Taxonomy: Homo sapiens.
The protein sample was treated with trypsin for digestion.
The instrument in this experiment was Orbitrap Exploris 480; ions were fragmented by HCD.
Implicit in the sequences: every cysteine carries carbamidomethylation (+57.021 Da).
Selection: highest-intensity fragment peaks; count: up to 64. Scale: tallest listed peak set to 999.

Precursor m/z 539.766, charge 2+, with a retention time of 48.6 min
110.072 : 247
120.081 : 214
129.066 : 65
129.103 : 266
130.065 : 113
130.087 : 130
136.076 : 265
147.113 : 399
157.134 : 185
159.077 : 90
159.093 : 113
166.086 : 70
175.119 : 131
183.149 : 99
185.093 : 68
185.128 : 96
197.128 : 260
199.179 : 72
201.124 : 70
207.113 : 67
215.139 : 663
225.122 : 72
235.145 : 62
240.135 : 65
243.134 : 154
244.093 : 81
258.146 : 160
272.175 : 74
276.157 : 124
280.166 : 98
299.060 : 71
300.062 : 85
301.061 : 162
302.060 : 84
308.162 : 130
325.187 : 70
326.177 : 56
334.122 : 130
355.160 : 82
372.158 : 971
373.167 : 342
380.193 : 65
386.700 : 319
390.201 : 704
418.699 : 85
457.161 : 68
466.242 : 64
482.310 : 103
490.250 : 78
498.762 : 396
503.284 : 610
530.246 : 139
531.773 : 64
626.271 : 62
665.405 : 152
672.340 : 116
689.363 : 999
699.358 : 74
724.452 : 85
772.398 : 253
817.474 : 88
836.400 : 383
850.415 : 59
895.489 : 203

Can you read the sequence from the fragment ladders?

The uncharged mass of the precursor at m/z 539.766 (2+) is 1077.517 Da.

The y ions, taken from the C-terminus, build up from water plus a proton (19.018):
y1 147.113: +128.095 = K
y2 276.157: +129.044 = E
y3 390.201: +114.044 = N
y4 503.284: +113.083 = L/I
y5 689.363: +186.079 = W
y6 836.400: +147.037 = M(+15.99)
What is left from the last y ion to MH+: 242.12 = a gap that fits E + L/I, or K + N (order open)

Reading, N- to C-terminus: [242.12]M(+15.99)WLNEK (unresolved stretches are given as masses). Any L could be I.

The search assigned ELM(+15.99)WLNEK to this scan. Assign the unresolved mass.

242.12: EL, 242.127 by calculation
Calculated mass 1077.516 Da; observed 1077.517 Da.

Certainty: very strong, 99%
Annotation:
129.10 → y1-18
130.09 → y1-17
147.11 → y1
159.09 → immonium W
215.14 → a2
225.12 → b2-18
243.13 → b2
244.09 → int NE
258.15 → y2-18
276.16 → y2
334.12 → int M(+15.99)W
372.16 → b3-18
390.20 → y3
418.70 → y6(2+)
466.24 → y7-18(2+)
503.28 → y4
672.34 → y5-17
689.36 → y5
772.40 → y6-64
836.40 → y6